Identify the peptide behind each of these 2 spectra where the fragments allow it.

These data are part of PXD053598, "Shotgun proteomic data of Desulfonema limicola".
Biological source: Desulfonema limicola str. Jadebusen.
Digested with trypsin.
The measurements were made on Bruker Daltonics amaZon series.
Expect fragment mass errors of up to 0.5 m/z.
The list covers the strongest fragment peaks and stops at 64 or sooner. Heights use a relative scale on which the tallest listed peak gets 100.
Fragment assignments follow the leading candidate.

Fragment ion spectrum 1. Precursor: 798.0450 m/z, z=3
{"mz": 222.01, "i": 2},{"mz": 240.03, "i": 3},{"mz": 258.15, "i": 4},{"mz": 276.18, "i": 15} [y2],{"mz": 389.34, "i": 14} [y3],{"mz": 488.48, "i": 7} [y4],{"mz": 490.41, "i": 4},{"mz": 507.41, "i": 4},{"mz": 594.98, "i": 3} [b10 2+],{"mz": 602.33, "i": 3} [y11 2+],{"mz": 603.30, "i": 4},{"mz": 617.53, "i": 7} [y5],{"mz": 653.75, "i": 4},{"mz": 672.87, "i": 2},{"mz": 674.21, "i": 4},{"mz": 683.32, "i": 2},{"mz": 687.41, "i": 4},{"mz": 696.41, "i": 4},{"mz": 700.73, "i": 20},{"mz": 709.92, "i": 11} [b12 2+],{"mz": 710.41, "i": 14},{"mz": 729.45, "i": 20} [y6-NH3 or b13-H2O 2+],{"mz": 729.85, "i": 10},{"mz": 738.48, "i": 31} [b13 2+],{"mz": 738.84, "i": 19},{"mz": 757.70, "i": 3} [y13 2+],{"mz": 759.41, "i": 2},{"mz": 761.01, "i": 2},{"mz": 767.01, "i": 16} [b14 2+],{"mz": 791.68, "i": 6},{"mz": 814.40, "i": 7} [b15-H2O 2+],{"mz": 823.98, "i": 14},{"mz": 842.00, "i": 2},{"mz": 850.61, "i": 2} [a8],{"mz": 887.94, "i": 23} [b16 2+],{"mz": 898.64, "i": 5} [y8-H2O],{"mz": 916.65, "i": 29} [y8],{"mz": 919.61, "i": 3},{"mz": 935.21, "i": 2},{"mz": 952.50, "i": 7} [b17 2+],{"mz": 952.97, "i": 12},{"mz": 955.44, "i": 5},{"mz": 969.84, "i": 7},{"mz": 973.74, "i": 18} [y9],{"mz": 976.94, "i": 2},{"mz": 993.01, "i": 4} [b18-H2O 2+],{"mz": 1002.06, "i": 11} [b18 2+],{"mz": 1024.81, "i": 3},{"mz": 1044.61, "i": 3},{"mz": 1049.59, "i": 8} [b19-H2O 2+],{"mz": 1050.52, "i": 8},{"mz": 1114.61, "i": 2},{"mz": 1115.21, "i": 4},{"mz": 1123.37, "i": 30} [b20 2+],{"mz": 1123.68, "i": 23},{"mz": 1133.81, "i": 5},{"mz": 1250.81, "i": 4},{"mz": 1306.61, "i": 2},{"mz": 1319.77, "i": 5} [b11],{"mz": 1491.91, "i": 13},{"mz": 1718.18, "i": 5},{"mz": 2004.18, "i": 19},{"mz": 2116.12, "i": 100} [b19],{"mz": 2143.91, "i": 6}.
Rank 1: HDSIPEQAFYMVGGIEEVLEK isolated at M+1
Probability correct: 90%
Runners-up: none in contention
Mods: none

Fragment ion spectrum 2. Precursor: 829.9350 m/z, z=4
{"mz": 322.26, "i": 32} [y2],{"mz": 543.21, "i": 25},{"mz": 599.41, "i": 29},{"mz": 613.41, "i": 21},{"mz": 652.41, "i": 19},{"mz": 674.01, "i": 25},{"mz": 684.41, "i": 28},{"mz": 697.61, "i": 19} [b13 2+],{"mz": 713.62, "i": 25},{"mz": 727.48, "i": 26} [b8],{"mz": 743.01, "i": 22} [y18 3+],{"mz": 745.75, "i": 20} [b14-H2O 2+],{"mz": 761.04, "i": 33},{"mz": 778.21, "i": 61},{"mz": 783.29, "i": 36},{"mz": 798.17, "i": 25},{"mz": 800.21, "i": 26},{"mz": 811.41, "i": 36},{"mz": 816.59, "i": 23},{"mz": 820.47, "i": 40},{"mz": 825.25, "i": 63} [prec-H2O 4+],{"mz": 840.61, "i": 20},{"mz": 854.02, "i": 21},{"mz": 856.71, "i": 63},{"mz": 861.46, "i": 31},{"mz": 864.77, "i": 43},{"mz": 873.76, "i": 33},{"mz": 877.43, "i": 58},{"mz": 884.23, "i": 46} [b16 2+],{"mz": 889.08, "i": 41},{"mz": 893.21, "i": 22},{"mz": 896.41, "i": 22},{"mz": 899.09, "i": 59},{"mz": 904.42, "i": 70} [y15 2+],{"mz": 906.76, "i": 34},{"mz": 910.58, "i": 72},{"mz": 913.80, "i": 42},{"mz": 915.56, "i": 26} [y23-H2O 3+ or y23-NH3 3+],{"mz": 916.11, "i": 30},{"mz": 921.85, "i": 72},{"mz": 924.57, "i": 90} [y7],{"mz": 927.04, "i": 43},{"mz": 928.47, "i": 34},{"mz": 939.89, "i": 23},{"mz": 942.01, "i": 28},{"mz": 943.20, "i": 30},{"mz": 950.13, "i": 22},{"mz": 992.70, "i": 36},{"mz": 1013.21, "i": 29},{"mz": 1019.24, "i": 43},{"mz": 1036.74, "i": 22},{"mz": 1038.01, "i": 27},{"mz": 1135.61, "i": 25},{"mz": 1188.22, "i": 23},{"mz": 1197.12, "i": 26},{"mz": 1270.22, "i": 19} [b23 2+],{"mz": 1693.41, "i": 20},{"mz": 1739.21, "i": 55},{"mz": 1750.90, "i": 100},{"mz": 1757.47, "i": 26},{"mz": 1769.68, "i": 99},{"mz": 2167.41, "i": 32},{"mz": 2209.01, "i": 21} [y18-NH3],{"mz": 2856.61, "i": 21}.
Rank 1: VALSALTAAEYFRDEEGQDVLIFIDNIFR isolated at M+1
Probability correct: 80%
Runners-up: VALSALTAAEYFRDEEGQ[Deamidated]DVLIFIDNIFR (5%)